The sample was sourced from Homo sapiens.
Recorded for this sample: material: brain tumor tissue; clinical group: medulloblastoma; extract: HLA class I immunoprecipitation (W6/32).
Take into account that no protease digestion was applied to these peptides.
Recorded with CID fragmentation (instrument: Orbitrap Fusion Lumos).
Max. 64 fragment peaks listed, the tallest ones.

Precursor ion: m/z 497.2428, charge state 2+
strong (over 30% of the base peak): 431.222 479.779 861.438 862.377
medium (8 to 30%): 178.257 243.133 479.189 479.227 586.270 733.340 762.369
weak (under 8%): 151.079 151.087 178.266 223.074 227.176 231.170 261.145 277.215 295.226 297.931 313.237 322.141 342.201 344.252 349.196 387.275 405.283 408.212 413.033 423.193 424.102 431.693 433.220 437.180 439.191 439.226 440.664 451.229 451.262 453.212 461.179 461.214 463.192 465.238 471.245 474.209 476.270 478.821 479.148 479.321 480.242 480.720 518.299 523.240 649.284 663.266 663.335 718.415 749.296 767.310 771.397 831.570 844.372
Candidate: IIDEDFEL [85%]; else ILDEDFEI [15%]
Formula: C45H68N8O17
Precursor error: +0.8 ppm
Matched intensity: 33%
Order not shown by the fragments: none
Ions assigned under the best match: 227.176: b(2), 243.133: y(2)-H2O, 261.145: y(2), 342.201: b(3), 408.212: y(3), 471.245: b(4), 523.240: y(4), 586.270: b(5), 733.340: b(6), 749.296: y(6)-H2O, 767.310: y(6), 844.372: b(7)-H2O, 862.377: b(7)